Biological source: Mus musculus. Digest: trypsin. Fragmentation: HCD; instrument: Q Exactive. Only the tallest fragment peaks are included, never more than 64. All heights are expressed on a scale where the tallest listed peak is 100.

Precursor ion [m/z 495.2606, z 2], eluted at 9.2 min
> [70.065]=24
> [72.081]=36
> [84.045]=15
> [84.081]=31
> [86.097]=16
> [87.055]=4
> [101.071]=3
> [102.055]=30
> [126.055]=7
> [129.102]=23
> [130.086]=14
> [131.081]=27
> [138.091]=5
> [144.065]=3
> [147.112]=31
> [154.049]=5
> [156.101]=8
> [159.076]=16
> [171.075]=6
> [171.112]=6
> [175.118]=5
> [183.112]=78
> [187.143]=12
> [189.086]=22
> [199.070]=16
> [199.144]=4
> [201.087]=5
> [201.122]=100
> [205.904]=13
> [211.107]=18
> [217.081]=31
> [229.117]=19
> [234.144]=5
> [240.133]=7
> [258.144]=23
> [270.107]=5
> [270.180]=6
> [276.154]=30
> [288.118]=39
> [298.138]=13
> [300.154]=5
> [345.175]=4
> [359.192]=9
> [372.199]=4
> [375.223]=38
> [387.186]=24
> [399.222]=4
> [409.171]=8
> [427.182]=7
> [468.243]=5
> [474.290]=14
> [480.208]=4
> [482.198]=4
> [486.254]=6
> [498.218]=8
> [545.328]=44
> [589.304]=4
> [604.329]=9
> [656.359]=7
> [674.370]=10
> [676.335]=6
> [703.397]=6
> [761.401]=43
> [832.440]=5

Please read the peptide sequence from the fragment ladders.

The precursor sits at m/z 495.2606 with charge 2+, so the neutral mass is 988.507 Da.

y ions, from the C-terminus, starting at water plus a proton (19.018):
y1 147.112: +128.094 = K
y2 276.154: +129.042 = E
y3 375.223: +99.069 = V
y4 474.290: +99.067 = V
y5 545.328: +71.038 = A
y6 674.370: +129.042 = E
y7 761.401: +87.031 = S
Gap between the last y ion and the whole peptide (MH+): 228.11 = tentatively D + L/I, or E + V, or M + P, order unknown

So far the sequence reads [228.11 Da]SEAVVEK, with masses in place of the unread parts.

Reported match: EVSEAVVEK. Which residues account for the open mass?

EV accounts for the 228.11 gap (calc. 228.111).
Whole peptide: calculated 988.508 Da, measured 988.507.

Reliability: 99%
Peak annotations:
* 72.081 = immonium V
* 84.045 = immonium E-H2O
* 84.081 = immonium K-NH3
* 102.055 = a_1+
* 129.102 = y_1-H2O+
* 130.086 = y_1-NH3+
* 147.112 = y_1+
* 171.112 = AV internal
* 189.086 = SE-CO internal
* 199.070 = SE-H2O internal
* 199.144 = VV internal
* 201.087 = EA internal
* 201.122 = a_2+
* 211.107 = b_2-H2O+
* 217.081 = SE internal
* 229.117 = b_2+
* 258.144 = y_2-H2O+
* 270.180 = AVV internal
* 276.154 = y_2+
* 298.138 = b_3-H2O+
* 300.154 = EAV internal
* 372.199 = y_7-H2O++
* 375.223 = y_3+
* 399.222 = EAVV internal
* 427.182 = b_4-H2O+
* 474.290 = y_4+
* 486.254 = parent-H2O++
* 498.218 = b_5-H2O+
* 545.328 = y_5+
* 656.359 = y_6-H2O+
* 674.370 = y_6+
* 761.401 = y_7+
Probable second peptide in the scan: SAEVELQSK [z=2] - b_2+ 159.076, y_2+ 234.144, b_3+ 288.118, b_4+ 387.186, y_5+ 604.329, y_6+ 703.397, y_7+ 832.440